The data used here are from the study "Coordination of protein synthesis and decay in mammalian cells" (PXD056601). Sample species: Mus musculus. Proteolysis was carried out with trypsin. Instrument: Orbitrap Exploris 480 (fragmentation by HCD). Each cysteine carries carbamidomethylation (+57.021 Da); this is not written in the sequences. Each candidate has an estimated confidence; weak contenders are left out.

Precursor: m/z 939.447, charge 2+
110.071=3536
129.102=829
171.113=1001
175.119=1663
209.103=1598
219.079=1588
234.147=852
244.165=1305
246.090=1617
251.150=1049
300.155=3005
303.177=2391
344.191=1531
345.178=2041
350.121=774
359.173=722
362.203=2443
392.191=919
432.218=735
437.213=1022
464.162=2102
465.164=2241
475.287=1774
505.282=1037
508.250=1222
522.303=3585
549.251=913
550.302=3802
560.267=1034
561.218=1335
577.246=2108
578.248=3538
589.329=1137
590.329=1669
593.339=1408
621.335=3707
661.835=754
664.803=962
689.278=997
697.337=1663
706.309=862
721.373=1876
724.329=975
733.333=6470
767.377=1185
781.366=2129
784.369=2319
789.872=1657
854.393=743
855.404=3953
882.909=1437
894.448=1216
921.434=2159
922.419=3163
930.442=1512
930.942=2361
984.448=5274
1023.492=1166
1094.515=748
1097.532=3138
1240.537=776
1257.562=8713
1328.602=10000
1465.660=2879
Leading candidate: IGELHACIEASHQEQR
How sure: 99%
PTMs: only the fixed ones | Calculated monoisotopic mass: 1876.8850 Da | Backbone bonds with an ion: 14 of 15 | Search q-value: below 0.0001 | Source protein: Nuclear mitotic apparatus protein 1 (Numa1, E9Q7G0) | Position in protein: 646-661 | Measured neutral mass: 1876.879 Da
Fragment ions: 1328.602 [y11+]; 1257.562 [y10+]; 733.333 [y12++]; 984.448 [y8+]; 855.404 [y7+]; 550.302 [b5+]; 621.335 [b6+]; 522.303 [a5+]; 110.071 [immonium H]; 1097.532 [y9+]; 300.155 [b3+]; 1465.660 [y12+]; 303.177 [y2+]; 930.942 [parent-NH3++]; 784.369 [y6+]; 781.366 [b7+]; 175.119 [y1+]; 697.337 [y5+]; 789.872 [y13++]; 209.103 [int(HA)]; 930.442 [parent-H2O++]; 882.909 [y15++]; 593.339 [a6+]; 894.448 [b8+]; 1023.492 [b9+]; 251.150 [int(LH)]; 437.213 [int(GELH)]; 171.113 [b2+]; 724.329 [y12-H2O++]; 664.803 [y11++]; 1240.537 [y10-NH3+]; 854.393 [y14++]; 432.218 [y3+]